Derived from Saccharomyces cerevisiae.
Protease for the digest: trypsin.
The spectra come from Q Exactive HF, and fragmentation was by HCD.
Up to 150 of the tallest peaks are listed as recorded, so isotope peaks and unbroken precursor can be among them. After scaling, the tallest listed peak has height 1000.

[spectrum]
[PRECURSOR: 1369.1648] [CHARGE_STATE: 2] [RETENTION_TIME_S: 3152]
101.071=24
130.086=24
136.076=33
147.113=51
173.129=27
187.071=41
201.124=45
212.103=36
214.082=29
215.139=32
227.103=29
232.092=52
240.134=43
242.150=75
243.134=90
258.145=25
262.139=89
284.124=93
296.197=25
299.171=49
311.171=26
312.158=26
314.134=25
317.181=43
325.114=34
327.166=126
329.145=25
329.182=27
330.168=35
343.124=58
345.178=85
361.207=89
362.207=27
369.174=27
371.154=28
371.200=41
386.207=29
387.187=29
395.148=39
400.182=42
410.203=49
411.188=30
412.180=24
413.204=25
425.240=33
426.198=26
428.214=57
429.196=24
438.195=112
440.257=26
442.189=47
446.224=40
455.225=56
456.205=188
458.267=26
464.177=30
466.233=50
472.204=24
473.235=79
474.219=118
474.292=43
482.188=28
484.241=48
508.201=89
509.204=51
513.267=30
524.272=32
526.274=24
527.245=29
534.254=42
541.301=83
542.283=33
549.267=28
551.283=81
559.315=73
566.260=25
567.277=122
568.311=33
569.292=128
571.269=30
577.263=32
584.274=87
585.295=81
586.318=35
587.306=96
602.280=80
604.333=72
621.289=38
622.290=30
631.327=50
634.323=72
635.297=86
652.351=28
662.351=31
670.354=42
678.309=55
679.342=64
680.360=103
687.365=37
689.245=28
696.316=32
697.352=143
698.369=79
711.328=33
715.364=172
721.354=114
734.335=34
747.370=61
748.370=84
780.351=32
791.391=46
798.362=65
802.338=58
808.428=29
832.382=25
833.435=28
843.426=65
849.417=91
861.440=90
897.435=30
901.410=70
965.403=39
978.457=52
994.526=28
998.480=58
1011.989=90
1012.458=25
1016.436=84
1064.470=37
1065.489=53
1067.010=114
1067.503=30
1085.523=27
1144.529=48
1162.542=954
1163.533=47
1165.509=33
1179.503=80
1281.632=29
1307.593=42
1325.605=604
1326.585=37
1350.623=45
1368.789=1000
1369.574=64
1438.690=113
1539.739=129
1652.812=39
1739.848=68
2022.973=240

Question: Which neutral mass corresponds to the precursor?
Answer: The calculation (m/z − 1.00728) × 2 returns 2736.315 Da.

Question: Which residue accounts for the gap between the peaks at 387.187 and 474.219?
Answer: The separation is 87.032, consistent with serine (S) at residue mass 87.032.

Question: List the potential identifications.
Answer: LESGSIQPGESLTIYPSEQSC[Carbamidomethyl]IVDK
Probability correct: 99%
Not ruled out: none close

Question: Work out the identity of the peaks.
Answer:
ion	m/z
imm Q	101.071
y(1)-17	130.086
imm Y	136.076
y(1)	147.113
int. SI-28	173.129
int. GE	187.071
int. SI	201.124
int. SGS-18	214.082
a(2)	215.139
int. SGS	232.092
int. GSI-18	240.134
int. IQ	242.150
b(2)	243.134
int. GSI	258.145
y(2)	262.139
int. PGE	284.124
int. SIQ-18	311.171
b(3)-18	312.158
int. PSE	314.134
int. SIQ	329.182
b(3)	330.168
int. SGSI	345.178
y(3)	361.207
b(4)-18	369.174
int. PGES	371.154
int. GSIQ	386.207
b(4)	387.187
int. QPGE	412.180
a(5)	446.224
b(5)-18	456.205
b(5)	474.219
y(4)	474.292
int. PGESL	484.241
b(6)-18	569.292
b(6)	587.306
y(5)	634.323
a(7)	687.365
b(7)-18	697.352
y(12)-17^2+	711.328
b(7)	715.364
y(6)	721.354
y(7)-17	832.382
y(7)	849.417
y(8)	978.457
b(10)	998.480
y(18)^2+	1011.989
y(9)	1065.489
y(19)-18^2+	1067.010
y(19)-18^2+ M+1	1067.503
y(10)-18	1144.529
y(10)	1162.542
b(13)-18	1281.632
y(11)-18	1307.593
y(11)	1325.605
y(12)	1438.690
y(13)	1539.739
y(14)	1652.812
y(15)	1739.848
y(18)	2022.973